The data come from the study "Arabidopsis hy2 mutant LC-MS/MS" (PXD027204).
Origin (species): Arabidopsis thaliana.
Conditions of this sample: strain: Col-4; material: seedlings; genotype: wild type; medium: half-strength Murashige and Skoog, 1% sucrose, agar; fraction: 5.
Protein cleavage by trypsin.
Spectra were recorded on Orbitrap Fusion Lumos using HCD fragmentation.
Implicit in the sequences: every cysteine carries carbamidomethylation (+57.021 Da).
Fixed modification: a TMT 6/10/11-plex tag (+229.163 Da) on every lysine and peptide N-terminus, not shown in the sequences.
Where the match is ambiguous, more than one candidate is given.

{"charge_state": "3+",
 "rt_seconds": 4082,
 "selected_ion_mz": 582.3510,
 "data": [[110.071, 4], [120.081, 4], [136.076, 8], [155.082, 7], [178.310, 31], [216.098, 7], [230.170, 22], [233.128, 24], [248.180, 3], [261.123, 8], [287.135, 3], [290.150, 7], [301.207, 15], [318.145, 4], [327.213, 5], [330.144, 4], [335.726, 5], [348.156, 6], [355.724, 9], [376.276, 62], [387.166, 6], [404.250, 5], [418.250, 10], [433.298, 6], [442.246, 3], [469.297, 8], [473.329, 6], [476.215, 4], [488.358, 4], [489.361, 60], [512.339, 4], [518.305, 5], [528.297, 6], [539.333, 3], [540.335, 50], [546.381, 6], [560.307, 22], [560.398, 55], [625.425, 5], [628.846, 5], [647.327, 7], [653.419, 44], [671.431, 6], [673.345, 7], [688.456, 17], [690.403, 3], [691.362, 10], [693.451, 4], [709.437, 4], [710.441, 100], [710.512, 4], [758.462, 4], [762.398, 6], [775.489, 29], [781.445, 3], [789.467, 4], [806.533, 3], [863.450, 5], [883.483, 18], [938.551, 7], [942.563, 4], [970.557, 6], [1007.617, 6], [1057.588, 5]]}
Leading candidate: APAALGPYSQAIK 0.99
Molecular formula: C75[13C]8H135N17[15N]2O21; Monoisotopic mass: 1744.0289 Da; Matched intensity: 71%; Cleavages seen: 11 of 12; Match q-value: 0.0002; From protein: Reactive Intermediate Deaminase A, chloroplastic (RIDA, Q94JQ4); Taxon: Arabidopsis thaliana; Order not fixed by the main ion series: P2-A3
Annotation:
ion	m/z
immonium Y	136.076
int GP	155.082
int SQ	216.098
intact tag	230.170
int PY-CO	233.128
int PY	261.123
int SQA	287.135
b1	301.207
int GPY	318.145
int PYS-H2O	330.144
int PYS	348.156
y1	376.276
b3	469.297
int PYSQ	476.215
y2	489.361
a4	512.339
y7++	518.305
b4	540.335
y3	560.398
a5	625.425
b5	653.419
y4-NH3	671.431
y4	688.456
b6	710.441
y5-NH3	758.462
y5	775.489
y6	938.551
a8	942.563
b8	970.557
b9	1057.588
Further peaks fit a co-eluting peptide: SGPGYATPLAAMAGPR, charge 3, m/z 582.65; its peaks: b4 528.297, y7 673.345, b5 691.362, b6 762.398, b7 863.450, y9 883.483